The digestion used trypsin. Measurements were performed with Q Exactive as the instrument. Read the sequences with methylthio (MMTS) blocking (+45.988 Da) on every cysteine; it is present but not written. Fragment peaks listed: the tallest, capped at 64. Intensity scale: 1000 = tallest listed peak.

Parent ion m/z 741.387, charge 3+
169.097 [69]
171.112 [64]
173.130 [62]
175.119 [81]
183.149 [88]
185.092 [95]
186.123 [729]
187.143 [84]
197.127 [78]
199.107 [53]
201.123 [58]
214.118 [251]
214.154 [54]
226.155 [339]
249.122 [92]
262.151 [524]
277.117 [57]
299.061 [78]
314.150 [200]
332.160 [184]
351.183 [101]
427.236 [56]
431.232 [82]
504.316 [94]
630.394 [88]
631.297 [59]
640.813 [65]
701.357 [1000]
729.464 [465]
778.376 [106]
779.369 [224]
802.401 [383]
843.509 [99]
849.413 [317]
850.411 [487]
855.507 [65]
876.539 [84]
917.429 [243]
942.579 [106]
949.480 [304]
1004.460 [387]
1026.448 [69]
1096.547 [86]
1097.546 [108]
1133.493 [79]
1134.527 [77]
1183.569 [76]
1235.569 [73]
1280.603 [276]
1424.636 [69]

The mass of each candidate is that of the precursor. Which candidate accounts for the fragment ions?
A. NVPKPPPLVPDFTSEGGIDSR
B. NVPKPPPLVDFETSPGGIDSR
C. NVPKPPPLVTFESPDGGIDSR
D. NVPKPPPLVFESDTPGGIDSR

Select D (NVPKPPPLVFESDTPGGIDSR). In terms of matched b and y ions, the counts are 5 for A, 7 for B, 5 for C and 11 for D.

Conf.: very high, 99%
Matched peaks:
m/z 171.112: internal GI
m/z 175.119: y1
m/z 186.123: a2
m/z 197.127: internal VP
m/z 199.107: internal TP
m/z 214.118: b2
m/z 226.155: internal PK
m/z 249.122: internal FE-CO
m/z 262.151: y2
m/z 277.117: internal FE
m/z 351.183: y7^2
m/z 504.316: internal PPPLV
m/z 630.394: internal PKPPPL
m/z 701.357: y7
m/z 802.401: y8
m/z 843.509: b8
m/z 917.429: y9
m/z 942.579: b9
m/z 1004.460: y10
m/z 1133.493: y11